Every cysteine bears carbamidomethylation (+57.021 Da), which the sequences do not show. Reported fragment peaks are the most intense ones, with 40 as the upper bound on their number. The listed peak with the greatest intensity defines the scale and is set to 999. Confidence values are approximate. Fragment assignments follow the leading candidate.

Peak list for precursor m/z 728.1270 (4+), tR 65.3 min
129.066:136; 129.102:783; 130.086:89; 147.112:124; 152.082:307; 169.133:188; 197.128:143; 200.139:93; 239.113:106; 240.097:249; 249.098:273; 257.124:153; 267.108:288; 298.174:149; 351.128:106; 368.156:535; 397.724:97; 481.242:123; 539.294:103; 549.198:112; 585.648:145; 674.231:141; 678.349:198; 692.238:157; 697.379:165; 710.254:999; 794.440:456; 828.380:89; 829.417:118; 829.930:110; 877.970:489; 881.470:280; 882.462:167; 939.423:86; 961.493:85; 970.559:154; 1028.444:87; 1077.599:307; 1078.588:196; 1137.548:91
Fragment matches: 147.112 -> y1+, 697.379 -> y6+, 794.440 -> y7+, 397.724 -> y7++, 881.470 -> y8+, 1077.599 -> y10+, 539.294 -> y10++, 877.970 -> y16++, 585.648 -> y16+++, 257.124 -> b2+, 129.102 -> y1-H2O+, 130.086 -> y1-NH3+, 239.113 -> b2-H2O+, 240.097 -> b2-NH3+, 368.156 -> b3-NH3+, 481.242 -> b4-NH3+, 1137.548 -> b10-H2O+, 169.133 -> internal PV-CO, 197.128 -> internal PV, 200.139 -> internal AK, 678.349 -> internal PPEPEK
Leading candidate: QQQLEEEAAKPPEPEKPVSPPPVEQK - 90%
PTMs: none; Mass error: -1.0 ppm; From protein: Nuclear receptor corepressor 1 (Ncor1, Q60974); Taxon: Mus musculus; Precursor neutral mass: 2908.479 Da

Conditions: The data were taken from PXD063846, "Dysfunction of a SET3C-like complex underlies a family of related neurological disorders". Organism of origin: Mus musculus. Recorded for this sample: strain: Flp-In T-REx 293; material: cells; genotype: TBLR1 knockout; treatment: bait: wild-type TBLR1-mCherry. The digestion used trypsin. Tandem mass spectra were obtained by HCD.